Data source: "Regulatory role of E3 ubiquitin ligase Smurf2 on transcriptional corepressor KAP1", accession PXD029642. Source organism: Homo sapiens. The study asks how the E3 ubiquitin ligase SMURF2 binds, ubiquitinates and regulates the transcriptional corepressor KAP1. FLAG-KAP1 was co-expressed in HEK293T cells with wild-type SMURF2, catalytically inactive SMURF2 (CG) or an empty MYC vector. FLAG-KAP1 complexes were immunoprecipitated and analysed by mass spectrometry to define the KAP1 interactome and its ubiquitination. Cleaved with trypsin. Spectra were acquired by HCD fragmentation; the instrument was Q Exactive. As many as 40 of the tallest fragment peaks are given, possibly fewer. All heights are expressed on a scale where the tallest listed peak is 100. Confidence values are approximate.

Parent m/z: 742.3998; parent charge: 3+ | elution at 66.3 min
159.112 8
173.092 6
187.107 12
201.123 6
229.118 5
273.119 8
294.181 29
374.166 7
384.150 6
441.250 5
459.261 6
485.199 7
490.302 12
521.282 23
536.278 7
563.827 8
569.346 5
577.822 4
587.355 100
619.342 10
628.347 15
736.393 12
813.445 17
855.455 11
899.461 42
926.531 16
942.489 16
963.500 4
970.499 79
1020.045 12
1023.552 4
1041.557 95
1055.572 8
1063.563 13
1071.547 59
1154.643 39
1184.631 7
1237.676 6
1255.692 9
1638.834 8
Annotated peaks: y2 at 294.181, y4 at 490.302, y5 at 587.355, y8 at 899.461, y9 at 970.499, y10 at 1071.547, y10^2 at 536.278, y11 at 1184.631, y17^2 at 963.500, y18^2 at 1020.045, y19^2 at 1063.563, b2 at 187.107, b7 at 813.445, b8 at 926.531, b9 at 1041.557, b9^2 at 521.282, b10 at 1154.643, b10^2 at 577.822, b11 at 1255.692, b11^2 at 628.347, b15 at 1638.834, b9-H2O at 1023.552, b11-H2O at 1237.676, b11-H2O^2 at 619.342, a2 at 159.112, parent-H2O^3 at 736.393, int. TA at 173.092, int. SL at 201.123, int. LD at 229.118, int. AD[-18.0106]SQ at 384.150, int. PPVF at 441.250
Potential peptides:
* VSLERLDLDLTAD[-18.0106]SQPPVFK, probability 55%
* VSLERLDLDLTADS[-18.0106]QPPVFK, probability 30%
Taxon: Homo sapiens
Measured neutral mass: 2224.178 Da